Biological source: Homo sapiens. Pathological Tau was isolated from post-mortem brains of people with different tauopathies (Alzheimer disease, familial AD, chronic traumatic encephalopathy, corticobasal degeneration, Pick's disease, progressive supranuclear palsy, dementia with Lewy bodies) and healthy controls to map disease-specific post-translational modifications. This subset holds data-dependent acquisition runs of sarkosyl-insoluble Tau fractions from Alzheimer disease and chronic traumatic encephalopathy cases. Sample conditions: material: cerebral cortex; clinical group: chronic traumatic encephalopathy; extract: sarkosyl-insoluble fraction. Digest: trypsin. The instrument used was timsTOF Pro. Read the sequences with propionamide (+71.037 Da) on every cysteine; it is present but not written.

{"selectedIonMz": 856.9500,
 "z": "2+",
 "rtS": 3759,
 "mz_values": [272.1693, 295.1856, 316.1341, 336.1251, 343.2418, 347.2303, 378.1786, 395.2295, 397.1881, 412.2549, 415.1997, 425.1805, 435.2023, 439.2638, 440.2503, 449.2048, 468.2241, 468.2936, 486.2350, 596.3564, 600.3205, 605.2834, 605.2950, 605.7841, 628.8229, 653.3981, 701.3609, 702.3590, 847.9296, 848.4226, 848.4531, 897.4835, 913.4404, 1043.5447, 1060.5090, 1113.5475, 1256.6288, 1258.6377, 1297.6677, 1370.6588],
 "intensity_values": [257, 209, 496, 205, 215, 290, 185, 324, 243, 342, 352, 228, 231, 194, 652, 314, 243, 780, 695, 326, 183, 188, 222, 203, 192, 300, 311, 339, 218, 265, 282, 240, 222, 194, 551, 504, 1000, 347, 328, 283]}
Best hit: KTLNPVFNEQFTFK
Probability: 0.90
Molecular formula: C81H121N19O22
Mass error: -4.6 ppm
Bonds covered: 6 of 13
From protein: Synaptotagmin-1 (SYT1, P21579)
Precursor neutral mass: 1711.885 Da
Assignments:
y3 395.2295
y7 913.4404
y8 1060.5090
y10 1256.6288
y10(2+) 628.8229
y11 1370.6588
b6 653.3981
b9 1043.5447
b4-18 439.2638
b4-17 440.2503
b8-17 897.4835
b12-18(2+) 701.3609
Further peaks fit a co-eluting peptide: EWVAIESDSVQPVPR, 2+, precursor 856.44. Ions: y2 272.1693, b3 415.1997, y4 468.2936, b4 486.2350, y10 1113.5475, y12 1297.6677